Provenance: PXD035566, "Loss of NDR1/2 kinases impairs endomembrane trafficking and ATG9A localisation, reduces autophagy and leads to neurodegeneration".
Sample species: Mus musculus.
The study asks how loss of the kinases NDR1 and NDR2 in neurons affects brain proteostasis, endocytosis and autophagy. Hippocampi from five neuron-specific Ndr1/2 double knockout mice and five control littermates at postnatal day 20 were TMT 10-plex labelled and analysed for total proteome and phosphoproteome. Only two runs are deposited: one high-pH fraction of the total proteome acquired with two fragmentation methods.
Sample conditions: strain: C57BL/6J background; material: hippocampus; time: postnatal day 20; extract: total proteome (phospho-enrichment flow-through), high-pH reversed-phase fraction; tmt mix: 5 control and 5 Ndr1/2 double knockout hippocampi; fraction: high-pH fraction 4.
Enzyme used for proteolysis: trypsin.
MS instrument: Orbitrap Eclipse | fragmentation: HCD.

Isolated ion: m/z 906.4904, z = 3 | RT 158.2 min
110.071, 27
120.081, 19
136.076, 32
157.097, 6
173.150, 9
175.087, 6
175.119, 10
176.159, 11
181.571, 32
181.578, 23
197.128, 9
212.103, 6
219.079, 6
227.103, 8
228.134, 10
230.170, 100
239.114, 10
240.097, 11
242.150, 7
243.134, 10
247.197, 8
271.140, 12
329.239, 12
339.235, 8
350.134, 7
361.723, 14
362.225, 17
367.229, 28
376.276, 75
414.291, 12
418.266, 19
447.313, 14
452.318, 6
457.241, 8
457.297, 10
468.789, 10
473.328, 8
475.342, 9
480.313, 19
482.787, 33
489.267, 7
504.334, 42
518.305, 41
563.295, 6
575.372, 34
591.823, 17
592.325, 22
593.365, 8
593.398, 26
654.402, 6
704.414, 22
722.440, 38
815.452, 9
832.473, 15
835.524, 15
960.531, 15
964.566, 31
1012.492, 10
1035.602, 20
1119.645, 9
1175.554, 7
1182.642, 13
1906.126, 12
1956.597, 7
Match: [TMT6plex]-HILELEAM[Oxidation]LYDALQQEAGAK[TMT6plex]
Confidence: 0.99
Modifications: a TMT 6/10/11-plex tag on the N-terminus, oxidation on M8 and a TMT 6/10/11-plex tag on K20
Molecular formula: C115[13C]8H199N27[15N]2O37S
Intensity explained: 69%
Bond coverage: 15 of 19
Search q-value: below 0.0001
Protein: Janus kinase and microtubule-interacting protein 3 (Jakmip3, Q5DTN8)
Location: 739-758
Taxon: Mus musculus
Order not shown by the fragments: L9-L13
Fragment matches: 110.071 [immonium H], 136.076 [immonium Y], 219.079 [int AM[Oxidation]], 230.170 [cleaved tag], 242.150 [int LQ], 243.134 [int LE], 339.235 [a1], 350.134 [int YDA], 361.723 [b4^2+], 367.229 [b1], 376.276 [y1], 418.266 [b5^2+], 447.313 [y2], 452.318 [a2], 480.313 [b2], 482.787 [b6^2+], 504.334 [y3], 518.305 [b7^2+], 575.372 [y4], 591.823 [b8^2+], 592.325 [b8^2+ 13C], 593.398 [b3], 704.414 [y5], 722.440 [b4], 815.452 [y6-NH3], 832.473 [y6], 835.524 [b5], 960.531 [y7], 964.566 [b6], 1035.602 [b7], 1182.642 [b8]